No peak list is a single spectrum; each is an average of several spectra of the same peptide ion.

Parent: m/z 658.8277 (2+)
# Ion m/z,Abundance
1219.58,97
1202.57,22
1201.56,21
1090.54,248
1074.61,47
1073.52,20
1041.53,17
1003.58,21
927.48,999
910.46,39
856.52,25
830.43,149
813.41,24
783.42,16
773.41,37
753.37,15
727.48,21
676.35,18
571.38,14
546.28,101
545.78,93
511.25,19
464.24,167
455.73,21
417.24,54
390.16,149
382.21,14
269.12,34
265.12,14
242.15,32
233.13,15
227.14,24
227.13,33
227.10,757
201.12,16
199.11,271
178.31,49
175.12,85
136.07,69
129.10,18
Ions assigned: 175.12 [y1 +R]; 417.24 [y3 +LE]; 546.28 [y4 +E]; 773.41 [y6 +NL]; 830.43 [y7 +G]; 927.48 [y8 +P]; 464.24 [y8 2+]; 1090.54 [y9 +Y]; 545.78 [y9 2+]; 1219.58 [y10 +E]; 227.10 [b2 +PE]; 390.16 [b3 +Y]; 910.46 [y8-NH3]; 455.73 [y8-NH3 2+]; 1073.52 [y9-NH3]; 1201.56 [y10-H2O]; 199.11 [a2]; 269.12 [int(PGN)]; 382.21 [int(PGNL)]; 511.25 [int(PGNLE)]; 136.07 [immonium Y]; 1202.57 [y10-H2O iso1]
Suggested sequence: PEYPGNLELER (0.99)
PTMs: none; Chemical formula: C58H89N15O20; Monoisotopic mass: 1315.6408 Da; Matched intensity: 89%; Bonds covered: 8 of 10; Protein: Pyruvate dehydrogenase E1 component (aceE, P0AFG8); Protein positions: 70-80; Protein's organism: Escherichia coli

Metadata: The specimen is from Escherichia coli. Ion dissociation was performed by HCD.